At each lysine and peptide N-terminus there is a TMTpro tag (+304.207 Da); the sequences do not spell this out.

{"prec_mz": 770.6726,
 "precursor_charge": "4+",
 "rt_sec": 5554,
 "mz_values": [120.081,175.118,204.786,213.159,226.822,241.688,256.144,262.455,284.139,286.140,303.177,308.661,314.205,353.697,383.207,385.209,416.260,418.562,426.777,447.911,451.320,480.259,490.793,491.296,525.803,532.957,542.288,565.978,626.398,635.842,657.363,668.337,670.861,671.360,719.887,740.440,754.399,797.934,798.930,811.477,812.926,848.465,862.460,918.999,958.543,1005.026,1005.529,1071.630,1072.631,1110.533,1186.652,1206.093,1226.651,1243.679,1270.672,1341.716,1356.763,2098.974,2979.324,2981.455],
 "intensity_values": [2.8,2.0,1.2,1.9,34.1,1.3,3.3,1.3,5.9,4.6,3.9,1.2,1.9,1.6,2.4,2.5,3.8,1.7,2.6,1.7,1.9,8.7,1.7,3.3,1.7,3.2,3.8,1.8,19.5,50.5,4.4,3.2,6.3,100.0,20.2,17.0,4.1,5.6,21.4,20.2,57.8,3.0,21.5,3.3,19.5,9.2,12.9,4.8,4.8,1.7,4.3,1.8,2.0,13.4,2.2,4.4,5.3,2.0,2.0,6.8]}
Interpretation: KDESSDAPWVLGDLFANPLLQR (confidence 99%)
Modified residues: only the fixed ones; Formula: C127[13C]14H221N31[15N]4O41; Precursor error: -0.7 ppm; Explained intensity: 78%; Bonds covered: 17 of 21; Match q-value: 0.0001; Protein match: CBS domain-containing protein (Bd3203, Q6MIF6); Location: 125-146; Organism: Bdellovibrio bacteriovorus; Stretches of unproven order: K1-D2, S4-D6, P18-L19
Fragment matches: 120.081 Imm-F; 175.118 y1; 213.159 int. VL; 256.144 int. PW-28; 284.139 int. PW; 286.140 int. LGD; 303.177 y2; 383.207 int. PWV; 385.209 int. VLGD; 416.260 y3; 426.777 b2^2; 491.296 b3^2; 525.803 b4-18^2; 626.398 y5; 635.842 b6^2; 668.337 int. PWVLGD; 671.360 b7^2; 719.887 b8^2; 740.440 y6; 811.477 y7; 812.926 b9^2; 862.460 b10^2; 918.999 b11^2; 958.543 y8; 1005.026 b13^2; 1005.529 b13^2 isotope; 1071.630 y9; 1072.631 y9 isotope; 1186.652 y10; 1226.651 y11-17; 1243.679 y11; 1270.672 b6; 1341.716 b7; 1356.763 y12

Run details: Sample from Bdellovibrio bacteriovorus HD100. Proteolysis was carried out with trypsin. Instrument = Orbitrap Fusion Lumos.